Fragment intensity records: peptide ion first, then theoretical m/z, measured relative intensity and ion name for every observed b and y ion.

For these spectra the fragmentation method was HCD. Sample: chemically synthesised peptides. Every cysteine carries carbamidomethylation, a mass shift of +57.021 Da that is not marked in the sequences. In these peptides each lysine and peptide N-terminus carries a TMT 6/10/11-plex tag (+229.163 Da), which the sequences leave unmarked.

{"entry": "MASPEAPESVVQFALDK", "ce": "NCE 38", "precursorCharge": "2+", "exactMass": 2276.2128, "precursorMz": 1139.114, "moz": [361.211,376.276,432.248,491.303,519.280,604.387,616.333,675.424,731.411,745.375,816.412,822.492,879.977,913.465,950.551,1042.508,1049.619,1129.540,1148.688,1228.608,1235.720,1327.677,1364.762,1455.735,1461.815,1532.852,1602.803,1758.948], "I": [51,100,61,39,80,22,1,25,1,52,48,20,1,1,15,7,13,7,3,8,6,6,1,4,13,4,2,3], "annotation": ["b1","y1","b2","y2","b3","y3","b4","y4","y11 2+","b5","b6","y5","y14 2+","b7","y6","b8","y7","b9","y8","b10","y9","b11","y10","b12","y11","y12","b13","y14"]}

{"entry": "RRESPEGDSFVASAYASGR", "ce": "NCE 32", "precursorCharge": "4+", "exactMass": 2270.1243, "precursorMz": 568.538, "moz": [175.119,232.140,277.140,319.172,356.175,386.202,390.210,415.212,464.235,492.775,497.258,520.937,549.948,553.273,558.278,578.799,622.315,624.310,695.849,711.342,745.383,780.902,782.379,824.418,859.937,881.448,941.468], "I": [8,3,5,18,1,2,38,5,6,4,9,6,2,58,5,21,24,21,100,35,47,22,27,11,17,3,2], "annotation": ["y1","y2","y5 2+","y3","y7 2+","b8 3+","y4","b9 3+","b10 3+","b6 2+","b11 3+","b12 3+","b13 3+","y5","y11 2+","b8 2+","b9 2+","y6","b10 2+","y7","b11 2+","b12 2+","y8","b13 2+","b14 2+","y9","b15 2+"]}

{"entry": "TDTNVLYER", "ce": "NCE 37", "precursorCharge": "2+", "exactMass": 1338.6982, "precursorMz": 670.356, "moz": [175.119,304.162,331.218,446.245,467.225,547.292,580.309,661.335,679.377,760.404,793.420,873.488,894.468,1009.495,1036.551,1165.594], "I": [94,8,12,47,11,12,11,100,8,78,8,46,56,16,10,13], "annotation": ["y1","y2","b1","b2","y3","b3","y4","b4","y5","b5","y6","b6","y7","y8","b7","b8"]}

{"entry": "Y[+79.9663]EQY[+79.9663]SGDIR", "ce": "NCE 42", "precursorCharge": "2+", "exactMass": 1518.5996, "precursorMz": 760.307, "moz": [175.119,288.203,403.230,460.251,473.200,547.283,602.242,730.301,790.313,918.372,973.331,1232.411], "I": [35,100,2,2,12,2,8,12,1,1,3,6], "annotation": ["y1","y2","y3","y4","b1","y5","b2","b3","y6","y7","b4","b7"]}

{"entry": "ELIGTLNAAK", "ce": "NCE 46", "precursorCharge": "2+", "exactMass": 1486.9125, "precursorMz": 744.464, "moz": [359.213,376.276,447.313,472.297,518.350,585.381,632.393,642.402,743.450,856.534,903.546,970.577], "I": [63,100,17,44,12,15,6,10,12,5,6,8], "annotation": ["b1","y1","y2","b2","y3","b3","y4","b4","b5","b6","y7","b7"]}

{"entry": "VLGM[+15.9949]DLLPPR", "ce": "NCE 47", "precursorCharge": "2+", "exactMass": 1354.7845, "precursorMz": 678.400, "moz": [175.119,272.172,329.239,369.224,442.323,482.309,499.344,595.393,710.420,761.406,874.491], "I": [57,18,100,94,35,12,26,68,15,15,1], "annotation": ["y1","y2","b1","y3","b2","y4","b3","y5","y6","b5","b6"]}

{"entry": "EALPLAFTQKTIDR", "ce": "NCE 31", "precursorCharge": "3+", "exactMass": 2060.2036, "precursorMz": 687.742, "moz": [175.119,359.213,430.250,543.334,545.825,619.359,753.471,759.946,779.474,816.488,824.508,852.006,944.053], "I": [100,30,40,90,10,10,20,60,10,10,20,20,50], "annotation": ["y1","b1","b2","b3","y7 2+","y8 2+","b5","y11 2+","b10 2+","y12 2+","b6","y13 2+","b13 2+"]}

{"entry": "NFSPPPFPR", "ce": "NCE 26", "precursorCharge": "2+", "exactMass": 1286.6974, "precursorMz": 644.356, "moz": [175.119,272.172,344.213,491.282,516.293,578.314,613.346,675.366,710.398,772.419,797.430,944.499,1016.540,1113.593], "I": [17,21,47,41,6,100,22,4,78,2,39,32,54,5], "annotation": ["y1","y2","b1","b2","y4","b3","y5","b4","y6","b5","y7","y8","b7","b8"]}

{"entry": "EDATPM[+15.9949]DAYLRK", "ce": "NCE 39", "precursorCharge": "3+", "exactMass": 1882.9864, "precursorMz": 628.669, "moz": [266.692,323.234,359.213,376.276,404.766,440.284,474.240,497.798,545.277,619.842,646.325,879.561,1005.440], "I": [2,2,12,20,3,100,30,5,16,2,33,3,1], "annotation": ["y2 2+","y3 2+","b1","y1","y4 2+","y5 2+","b2","y6 2+","b3","y8 2+","b4","y5","b7"]}

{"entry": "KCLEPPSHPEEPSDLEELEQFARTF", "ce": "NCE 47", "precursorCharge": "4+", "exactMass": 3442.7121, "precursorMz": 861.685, "moz": [166.086,267.134,294.218,374.233,385.203,423.235,430.775,469.932,494.272,495.296,543.823,545.297,587.428,588.311,592.349,635.865,641.341,688.015,704.395,747.459,769.399,817.442,860.543,898.442,930.490,989.585,1011.526,1086.638,1140.568,1269.611,1270.723,1382.695,1497.722,1681.807], "I": [4,6,6,22,8,7,24,2,12,100,86,5,18,3,7,35,10,2,12,14,14,3,14,9,4,48,9,4,6,5,5,4,2,1], "annotation": ["y1","y2","b1 2+","b2 2+","y6 2+","y3","b3 2+","b8 3+","y4","b4 2+","b5 2+","b10 3+","b1","b11 3+","b6 2+","b7 2+","y5","b14 3+","b8 2+","b2","y6","b10 2+","b3","y7","b12 2+","b4","y8","b5","y9","y10","b7","y11","y12","y14"]}

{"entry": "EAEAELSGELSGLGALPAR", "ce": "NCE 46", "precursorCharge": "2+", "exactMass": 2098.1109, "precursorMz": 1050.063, "moz": [175.119,246.156,343.209,359.213,430.250,456.293,527.330,559.292,584.352,630.330,754.457,759.372,841.489,872.456,954.573,959.488,1016.510,1140.637,1145.552,1227.669], "I": [55,4,37,100,52,6,4,88,11,50,6,81,6,20,8,10,5,5,14,5], "annotation": ["y1","y2","y3","b1","b2","y4","y5","b3","y6","b4","y8","b5","y9","b6","y10","b7","b8","y12","b9","y13"]}

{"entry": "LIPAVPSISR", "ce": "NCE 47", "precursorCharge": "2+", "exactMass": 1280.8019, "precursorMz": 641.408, "moz": [175.119,262.151,280.164,343.254,365.216,375.235,456.338,462.267,553.391,559.320,624.428,658.388,723.497,729.425,826.478,939.562], "I": [30,7,18,100,3,4,47,2,3,23,29,4,10,4,32,7], "annotation": ["y1","y2","y5 2+","b1","y7 2+","y3","b2","y4","b3","y5","b4","y6","b5","y7","y8","y9"]}

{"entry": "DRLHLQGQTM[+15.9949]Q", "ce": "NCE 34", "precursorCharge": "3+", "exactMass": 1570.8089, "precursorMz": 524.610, "moz": [147.076,251.153,294.112,345.197,376.224,395.159,432.766,496.796,501.298,525.306,589.336,614.382,639.859,713.377,751.441,864.525,992.584,1049.605], "I": [92,5,22,11,21,5,21,56,3,50,100,1,34,7,3,2,1,1], "annotation": ["y1","b2 2+","y2","b1","b4 2+","y3","b5 2+","b6 2+","b2","b7 2+","b8 2+","b3","b9 2+","b10 2+","b4","b5","b6","b7"]}